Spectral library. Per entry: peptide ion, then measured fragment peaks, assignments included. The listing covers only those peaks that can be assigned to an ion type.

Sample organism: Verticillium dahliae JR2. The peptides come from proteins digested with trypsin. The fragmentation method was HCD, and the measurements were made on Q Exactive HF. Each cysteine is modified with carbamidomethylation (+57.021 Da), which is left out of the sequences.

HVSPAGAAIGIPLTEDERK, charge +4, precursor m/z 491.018
143.118 24 int IG-CO
157.134 21 int AI-CO
171.113 18 int IG
183.150 48 int IP-CO
185.128 13 int AI
209.140 18 a2
211.144 18 int IP
237.135 25 b2
242.150 19 int AIG
324.167 33 b3
432.260 28 y3
485.252 13 y8-H2O(2+)
494.259 100 y8(2+)
547.283 7 y4
549.280 57 b6
620.315 44 b7
663.356 6 a8
676.326 13 y5
691.354 41 b8
777.376 59 y6
890.458 23 y7
987.510 92 y8
1157.615 6 y10
Posterior probability: 99%